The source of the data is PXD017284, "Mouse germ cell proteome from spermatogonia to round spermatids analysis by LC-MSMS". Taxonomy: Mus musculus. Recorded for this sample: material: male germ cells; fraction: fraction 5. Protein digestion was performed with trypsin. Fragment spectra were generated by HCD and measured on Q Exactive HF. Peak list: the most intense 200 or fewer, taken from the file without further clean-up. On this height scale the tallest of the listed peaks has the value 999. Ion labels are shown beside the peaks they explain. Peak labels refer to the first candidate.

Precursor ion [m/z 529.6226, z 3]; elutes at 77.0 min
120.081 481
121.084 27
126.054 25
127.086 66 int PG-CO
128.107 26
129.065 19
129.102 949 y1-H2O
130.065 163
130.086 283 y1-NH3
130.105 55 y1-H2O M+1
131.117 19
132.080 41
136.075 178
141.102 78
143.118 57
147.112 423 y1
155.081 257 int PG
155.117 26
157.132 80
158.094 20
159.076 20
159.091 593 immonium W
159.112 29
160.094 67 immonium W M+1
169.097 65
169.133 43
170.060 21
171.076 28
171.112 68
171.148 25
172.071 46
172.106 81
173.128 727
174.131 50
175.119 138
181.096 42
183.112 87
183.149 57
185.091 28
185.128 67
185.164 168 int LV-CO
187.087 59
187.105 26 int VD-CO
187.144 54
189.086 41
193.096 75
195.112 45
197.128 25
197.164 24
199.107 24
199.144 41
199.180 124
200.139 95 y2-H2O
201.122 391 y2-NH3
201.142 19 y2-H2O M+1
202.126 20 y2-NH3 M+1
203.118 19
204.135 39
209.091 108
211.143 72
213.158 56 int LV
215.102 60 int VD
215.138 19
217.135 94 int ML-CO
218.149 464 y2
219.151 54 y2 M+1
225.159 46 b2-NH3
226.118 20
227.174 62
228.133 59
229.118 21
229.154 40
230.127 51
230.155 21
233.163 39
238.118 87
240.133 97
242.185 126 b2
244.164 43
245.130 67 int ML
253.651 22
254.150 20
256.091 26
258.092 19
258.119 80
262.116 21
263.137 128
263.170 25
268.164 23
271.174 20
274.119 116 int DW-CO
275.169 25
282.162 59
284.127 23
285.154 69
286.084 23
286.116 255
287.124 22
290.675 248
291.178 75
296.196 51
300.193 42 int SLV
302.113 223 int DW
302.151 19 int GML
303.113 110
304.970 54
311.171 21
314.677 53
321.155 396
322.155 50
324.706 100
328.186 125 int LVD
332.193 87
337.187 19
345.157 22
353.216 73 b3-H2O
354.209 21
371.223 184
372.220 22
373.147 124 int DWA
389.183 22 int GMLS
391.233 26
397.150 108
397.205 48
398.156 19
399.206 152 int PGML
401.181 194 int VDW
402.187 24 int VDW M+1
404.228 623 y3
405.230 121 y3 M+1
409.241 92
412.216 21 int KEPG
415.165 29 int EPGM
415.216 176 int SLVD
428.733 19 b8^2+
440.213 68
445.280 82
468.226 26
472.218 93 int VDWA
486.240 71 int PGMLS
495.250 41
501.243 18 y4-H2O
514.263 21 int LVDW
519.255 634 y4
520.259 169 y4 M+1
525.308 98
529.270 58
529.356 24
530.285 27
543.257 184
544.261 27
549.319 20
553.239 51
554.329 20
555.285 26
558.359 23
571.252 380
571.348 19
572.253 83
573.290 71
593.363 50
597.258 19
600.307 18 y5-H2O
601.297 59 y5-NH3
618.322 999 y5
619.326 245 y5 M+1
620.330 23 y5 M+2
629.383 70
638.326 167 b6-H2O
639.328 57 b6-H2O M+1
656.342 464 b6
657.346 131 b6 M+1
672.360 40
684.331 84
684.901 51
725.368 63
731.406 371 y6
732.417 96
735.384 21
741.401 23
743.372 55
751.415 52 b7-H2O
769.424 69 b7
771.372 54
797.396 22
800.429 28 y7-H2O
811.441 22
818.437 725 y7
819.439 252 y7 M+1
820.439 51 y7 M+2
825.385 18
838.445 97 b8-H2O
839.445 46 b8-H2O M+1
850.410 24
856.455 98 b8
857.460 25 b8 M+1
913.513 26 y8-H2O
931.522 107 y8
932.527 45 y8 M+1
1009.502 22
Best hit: LKEPGMLSLVDWAK
Confidence in the match: 0.99
PTMs: none | Precursor error: -4.9 ppm | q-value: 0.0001 | Order not shown by the fragments: L1-K2, E3-M6